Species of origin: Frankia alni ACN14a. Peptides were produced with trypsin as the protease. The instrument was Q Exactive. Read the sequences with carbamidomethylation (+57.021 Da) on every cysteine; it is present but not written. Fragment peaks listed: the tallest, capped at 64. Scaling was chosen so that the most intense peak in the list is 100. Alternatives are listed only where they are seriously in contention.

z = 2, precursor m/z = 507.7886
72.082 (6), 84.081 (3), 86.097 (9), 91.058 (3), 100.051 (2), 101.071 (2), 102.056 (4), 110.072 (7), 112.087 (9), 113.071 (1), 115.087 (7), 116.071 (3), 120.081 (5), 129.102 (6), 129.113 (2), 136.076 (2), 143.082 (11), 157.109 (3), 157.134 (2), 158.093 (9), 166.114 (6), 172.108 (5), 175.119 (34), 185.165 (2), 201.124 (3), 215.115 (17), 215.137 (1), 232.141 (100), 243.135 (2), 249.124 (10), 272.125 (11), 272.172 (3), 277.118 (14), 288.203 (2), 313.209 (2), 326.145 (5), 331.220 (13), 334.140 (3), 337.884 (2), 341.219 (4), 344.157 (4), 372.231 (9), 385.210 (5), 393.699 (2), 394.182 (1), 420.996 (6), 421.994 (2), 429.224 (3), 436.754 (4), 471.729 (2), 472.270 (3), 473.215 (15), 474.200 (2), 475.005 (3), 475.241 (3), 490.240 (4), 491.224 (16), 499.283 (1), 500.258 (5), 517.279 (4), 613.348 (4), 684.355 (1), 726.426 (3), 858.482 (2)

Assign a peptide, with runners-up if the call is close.
AAELLADRR
Certainty: 99%

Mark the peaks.
y1 175.119 | y2 331.220 | b3 272.125 | b2 143.082 | immonium L/I 86.097 | immonium R-17 112.087 | y1-17 158.093 | y6(2+) 372.231 | a2 115.087 | y4-17 500.258 | b4 385.210 | y5-17 613.348 | immonium E 102.056 | y7(2+) 436.754 | y8(2+) 472.270 | y1-18 157.109 | y3-17 429.224 | y6-17 726.426 | y2-18 313.209 | immonium R 129.113 | b7 684.355

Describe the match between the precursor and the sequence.
The theoretical value, m/z 507.7882, yields a relative error of +0.8 ppm.